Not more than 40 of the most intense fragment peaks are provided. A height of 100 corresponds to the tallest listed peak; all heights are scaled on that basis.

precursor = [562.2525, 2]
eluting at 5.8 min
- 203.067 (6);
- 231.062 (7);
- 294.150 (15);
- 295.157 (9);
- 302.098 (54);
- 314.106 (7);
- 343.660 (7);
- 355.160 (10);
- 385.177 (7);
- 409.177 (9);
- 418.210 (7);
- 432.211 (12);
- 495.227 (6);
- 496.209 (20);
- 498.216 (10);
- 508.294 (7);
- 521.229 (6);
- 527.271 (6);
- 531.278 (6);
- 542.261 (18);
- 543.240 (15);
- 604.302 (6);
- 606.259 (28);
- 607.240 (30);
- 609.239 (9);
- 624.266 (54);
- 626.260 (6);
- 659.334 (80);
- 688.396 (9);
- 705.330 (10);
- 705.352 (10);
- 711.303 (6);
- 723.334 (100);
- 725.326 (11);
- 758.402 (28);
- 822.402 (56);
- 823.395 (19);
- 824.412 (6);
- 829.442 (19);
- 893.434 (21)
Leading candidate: DDAVVQSDM[+15.9949]K
Probability: 99%
Mods: oxidation on M9
Monoisotopic mass: 1122.4863 Da
Bond coverage: 7 of 9
Neutral mass: 1122.490 Da
Specificity: one end was not made by the enzyme
Residues whose order the peaks leave open: M9-K10
Fragment ions:
- 203.067 (6) = a2;
- 231.062 (7) = b2;
- 294.150 (15) = y2;
- 295.157 (9) = unassigned;
- 302.098 (54) = b3;
- 314.106 (7) = unassigned;
- 343.660 (7) = unassigned;
- 355.160 (10) = unassigned;
- 385.177 (7) = unassigned;
- 409.177 (9) = y3;
- 418.210 (7) = unassigned;
- 432.211 (12) = y4-64;
- 495.227 (6) = unassigned;
- 496.209 (20) = y4;
- 498.216 (10) = unassigned;
- 508.294 (7) = unassigned;
- 521.229 (6) = unassigned;
- 527.271 (6) = unassigned;
- 531.278 (6) = unassigned;
- 542.261 (18) = unassigned;
- 543.240 (15) = unassigned;
- 604.302 (6) = unassigned;
- 606.259 (28) = y5-18;
- 607.240 (30) = y5-17;
- 609.239 (9) = unassigned;
- 624.266 (54) = y5;
- 626.260 (6) = unassigned;
- 659.334 (80) = y6-64;
- 688.396 (9) = unassigned;
- 705.330 (10) = y6-18;
- 705.352 (10) = unassigned;
- 711.303 (6) = unassigned;
- 723.334 (100) = y6;
- 725.326 (11) = unassigned;
- 758.402 (28) = y7-64;
- 822.402 (56) = y7;
- 823.395 (19) = unassigned;
- 824.412 (6) = unassigned;
- 829.442 (19) = y8-64;
- 893.434 (21) = y8

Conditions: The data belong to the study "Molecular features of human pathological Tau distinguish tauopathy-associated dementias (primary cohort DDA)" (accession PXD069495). Sample species: Homo sapiens. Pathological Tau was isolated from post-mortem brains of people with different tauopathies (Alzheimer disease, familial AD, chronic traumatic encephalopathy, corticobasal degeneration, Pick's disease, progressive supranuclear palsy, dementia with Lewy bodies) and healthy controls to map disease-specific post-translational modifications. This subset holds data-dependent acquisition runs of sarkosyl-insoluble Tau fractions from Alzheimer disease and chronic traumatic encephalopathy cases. The sample: material: cerebral cortex; clinical group: Alzheimer disease; extract: sarkosyl-insoluble fraction. Proteins were subjected to digestion with trypsin. Acquisition was done on timsTOF Pro.